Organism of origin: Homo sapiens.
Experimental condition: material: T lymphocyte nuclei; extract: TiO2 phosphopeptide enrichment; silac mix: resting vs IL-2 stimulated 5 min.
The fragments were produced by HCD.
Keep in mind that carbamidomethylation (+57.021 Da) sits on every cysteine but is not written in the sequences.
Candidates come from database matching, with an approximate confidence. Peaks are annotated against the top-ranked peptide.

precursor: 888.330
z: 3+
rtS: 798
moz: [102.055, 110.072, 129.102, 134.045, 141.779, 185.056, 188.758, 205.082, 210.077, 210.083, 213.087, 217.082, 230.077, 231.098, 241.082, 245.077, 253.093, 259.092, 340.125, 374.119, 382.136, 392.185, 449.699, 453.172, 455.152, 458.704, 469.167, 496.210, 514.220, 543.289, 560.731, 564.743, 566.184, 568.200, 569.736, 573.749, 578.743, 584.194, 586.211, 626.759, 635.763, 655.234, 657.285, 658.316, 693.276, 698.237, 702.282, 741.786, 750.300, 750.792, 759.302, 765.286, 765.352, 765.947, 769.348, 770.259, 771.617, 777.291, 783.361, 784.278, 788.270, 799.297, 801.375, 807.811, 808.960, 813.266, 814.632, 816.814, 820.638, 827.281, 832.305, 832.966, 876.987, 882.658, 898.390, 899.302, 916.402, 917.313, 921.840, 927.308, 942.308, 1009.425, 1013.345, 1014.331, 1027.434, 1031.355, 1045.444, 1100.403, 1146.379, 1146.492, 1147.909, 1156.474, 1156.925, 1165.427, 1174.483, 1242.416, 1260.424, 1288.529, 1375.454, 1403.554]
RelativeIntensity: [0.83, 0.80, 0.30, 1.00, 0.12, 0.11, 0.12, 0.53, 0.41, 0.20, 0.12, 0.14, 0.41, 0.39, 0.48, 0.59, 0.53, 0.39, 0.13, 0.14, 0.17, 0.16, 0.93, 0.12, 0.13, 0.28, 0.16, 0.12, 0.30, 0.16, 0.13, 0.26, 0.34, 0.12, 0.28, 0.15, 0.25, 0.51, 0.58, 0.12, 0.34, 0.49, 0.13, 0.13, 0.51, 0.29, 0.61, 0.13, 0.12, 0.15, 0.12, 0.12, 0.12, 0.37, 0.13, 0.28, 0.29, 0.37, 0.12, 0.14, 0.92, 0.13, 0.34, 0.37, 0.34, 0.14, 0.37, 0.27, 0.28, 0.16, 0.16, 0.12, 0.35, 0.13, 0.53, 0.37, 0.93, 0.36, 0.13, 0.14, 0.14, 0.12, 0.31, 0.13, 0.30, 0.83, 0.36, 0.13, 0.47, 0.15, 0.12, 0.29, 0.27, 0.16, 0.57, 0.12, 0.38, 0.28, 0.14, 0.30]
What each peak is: y1 +D at 134.045, y2 +A at 205.082, y5 +HDE at 586.211, y7 +SD at 788.270, y8 +E at 917.313, y9 +N at 1031.355, y10 +D at 1146.379, y11 +N at 1260.424, y12 +D at 1375.454, b2 +EE at 259.092, b4 +KR at 543.289, b6 +EE at 801.375, b7 +D at 916.402, b7++ at 458.704, b8 +E at 1045.444, b9 +E at 1174.483, b10 +N at 1288.529, b11 +D at 1403.554, b11++ at 702.282, b12++ +N at 759.302, b13++ +D at 816.814, b19++ at 1165.427, y5-H2O at 568.200, y7-H2O at 770.259, y8-H2O at 899.302, y9-H2O at 1013.345, y9-NH3 at 1014.331, y11-H2O at 1242.416, b2-H2O at 241.082, b6-H2O at 783.361, b6-H2O++ at 392.185, b7-H2O at 898.390, b7-H2O++ at 449.699, b8-H2O at 1027.434, b8-H2O++ at 514.220, b9-H2O at 1156.474, b9-H2O++ at 578.743, b10-H2O++ at 635.763, b11-H2O++ at 693.276, b12-H2O++ at 750.300, b12-NH3++ at 750.792, b13-H2O++ at 807.811, b19-NH3++ at 1156.925, a1 at 102.055, a2 at 231.098, a9 at 1146.492, p-NH3+++ at 882.658, int ES at 217.082, int ND at 230.077, int ED at 245.077, int DH at 253.093, int SDH at 340.125, int EED at 374.119, int HDE at 382.136, int HDEA at 453.172, int SDHD at 455.152, int ESDH at 469.167, H immonium at 110.072
Peptide: EEKREEDEENDNDNESDHDEAD
P(correct): 0.99
Formula: C100H147N31O55 | Calculated monoisotopic mass: 2661.9659 Da | Cleavages seen: 16 of 21 | From protein: Chromatin accessibility complex protein 1 (CHRAC1, Q9NRG0) | Position in protein: 109-130 | Protein's organism: Homo sapiens | Measured neutral mass: 2661.968 Da | Order not fixed by the main ion series: K3-R4, S16-D17, H18-D19